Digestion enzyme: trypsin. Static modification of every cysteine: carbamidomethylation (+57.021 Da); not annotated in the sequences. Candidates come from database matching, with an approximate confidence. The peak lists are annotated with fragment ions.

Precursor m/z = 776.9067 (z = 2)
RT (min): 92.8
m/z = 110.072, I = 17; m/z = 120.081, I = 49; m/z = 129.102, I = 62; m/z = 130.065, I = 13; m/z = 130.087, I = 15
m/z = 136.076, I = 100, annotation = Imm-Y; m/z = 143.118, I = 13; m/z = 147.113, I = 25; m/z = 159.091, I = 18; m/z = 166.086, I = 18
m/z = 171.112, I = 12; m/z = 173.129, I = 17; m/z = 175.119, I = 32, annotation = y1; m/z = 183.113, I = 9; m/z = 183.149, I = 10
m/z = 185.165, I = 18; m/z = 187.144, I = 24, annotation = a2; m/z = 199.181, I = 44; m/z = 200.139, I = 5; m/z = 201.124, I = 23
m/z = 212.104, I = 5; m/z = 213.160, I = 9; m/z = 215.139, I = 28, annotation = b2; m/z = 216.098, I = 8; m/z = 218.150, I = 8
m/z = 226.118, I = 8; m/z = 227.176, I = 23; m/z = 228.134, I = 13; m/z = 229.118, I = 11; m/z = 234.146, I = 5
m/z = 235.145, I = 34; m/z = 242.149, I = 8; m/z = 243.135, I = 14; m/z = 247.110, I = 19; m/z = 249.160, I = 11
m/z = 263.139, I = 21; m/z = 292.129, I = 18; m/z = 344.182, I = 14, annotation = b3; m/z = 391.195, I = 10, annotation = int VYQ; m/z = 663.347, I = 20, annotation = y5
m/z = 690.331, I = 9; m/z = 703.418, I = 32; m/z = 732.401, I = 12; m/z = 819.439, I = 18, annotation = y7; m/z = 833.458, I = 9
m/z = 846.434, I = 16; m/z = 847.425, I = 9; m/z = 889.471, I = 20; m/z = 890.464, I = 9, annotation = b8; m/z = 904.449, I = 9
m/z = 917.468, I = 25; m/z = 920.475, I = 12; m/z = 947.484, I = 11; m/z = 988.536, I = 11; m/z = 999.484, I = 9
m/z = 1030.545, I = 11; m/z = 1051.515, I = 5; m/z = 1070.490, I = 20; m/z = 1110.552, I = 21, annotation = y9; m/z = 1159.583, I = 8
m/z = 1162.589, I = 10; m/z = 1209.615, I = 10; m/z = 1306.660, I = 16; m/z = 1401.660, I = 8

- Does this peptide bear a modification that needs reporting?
  None.

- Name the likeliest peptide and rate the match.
  TLEVYQGVPDYIR, probability 0.99